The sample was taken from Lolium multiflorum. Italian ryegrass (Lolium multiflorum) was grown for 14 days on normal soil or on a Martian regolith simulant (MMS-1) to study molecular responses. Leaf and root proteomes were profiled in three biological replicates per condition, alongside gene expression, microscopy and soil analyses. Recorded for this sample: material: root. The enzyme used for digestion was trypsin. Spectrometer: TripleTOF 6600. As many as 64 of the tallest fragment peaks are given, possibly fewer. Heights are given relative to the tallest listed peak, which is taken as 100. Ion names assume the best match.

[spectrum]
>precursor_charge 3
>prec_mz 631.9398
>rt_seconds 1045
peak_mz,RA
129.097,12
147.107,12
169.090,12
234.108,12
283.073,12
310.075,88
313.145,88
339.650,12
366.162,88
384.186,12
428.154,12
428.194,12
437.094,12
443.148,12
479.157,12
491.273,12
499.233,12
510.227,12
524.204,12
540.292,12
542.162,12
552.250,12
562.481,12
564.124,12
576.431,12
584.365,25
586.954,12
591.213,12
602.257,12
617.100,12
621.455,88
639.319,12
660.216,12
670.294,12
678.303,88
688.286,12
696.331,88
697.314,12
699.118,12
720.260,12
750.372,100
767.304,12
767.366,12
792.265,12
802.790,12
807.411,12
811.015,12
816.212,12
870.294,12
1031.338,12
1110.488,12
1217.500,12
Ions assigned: 234.108: y2, 384.186: b4, 696.331: b8, 767.366: b9, 1110.488: b13, 313.145: int(PNT)
Sequence: APNTPASGANGDGSM(ox)SQTQS (good)
Modifications: oxidation on M15
Chemical formula: C72H116N24O34S
Theoretical neutral mass: 1892.7806 Da
Mass error: +8.9 ppm
Matched intensity: 19%
Backbone bonds with an ion: 5 of 19
Organism: Achromobacter lyticus